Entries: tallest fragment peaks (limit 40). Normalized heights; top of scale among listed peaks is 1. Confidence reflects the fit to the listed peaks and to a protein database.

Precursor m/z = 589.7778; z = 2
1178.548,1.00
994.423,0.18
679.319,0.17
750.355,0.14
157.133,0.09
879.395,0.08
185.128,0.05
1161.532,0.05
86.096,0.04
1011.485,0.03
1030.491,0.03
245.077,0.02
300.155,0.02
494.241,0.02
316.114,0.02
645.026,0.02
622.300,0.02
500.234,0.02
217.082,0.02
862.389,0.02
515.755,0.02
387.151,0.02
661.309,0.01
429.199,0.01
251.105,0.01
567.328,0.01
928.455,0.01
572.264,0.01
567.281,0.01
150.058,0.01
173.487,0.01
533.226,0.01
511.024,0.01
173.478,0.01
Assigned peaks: immonium L/I (86.096); y1 (150.058); a2 (157.133); b2 (185.128); int DE-CO (217.082); int DE (245.077); y2 (251.105); b3 (300.155); int DEA (316.114); b4 (429.199); y4 (494.241); b5 (500.234); y5 (622.300); y6-H2O (661.309); y6 (679.319); y7 (750.355); y8 (879.395); b9 (928.455); y9 (994.423); b10-H2O (1011.485); precursor (1178.548)
Peptide call: ALDEAGQRSTM - 99%
Monoisotopic mass: 1177.5397 Da
Precursor mass error: +1.1 ppm
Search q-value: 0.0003
Protein: Plasma membrane ascorbate-dependent reductase CYBRD1 (CYBRD1, Q53TN4)
Residues: 276-286
Protein's organism: Homo sapiens

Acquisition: The sample comes from Homo sapiens. Sample conditions: run type: fraction series; strain: SK-N-MC expressing HLA-A*02:01; material: cells; health: Ewing sarcoma; treatment: untreated; extract: HLA class I peptides (bb7.2 immunoprecipitation); fraction: 10. Enzyme: none (no digestion step). Measurements were performed with Orbitrap Fusion as the instrument.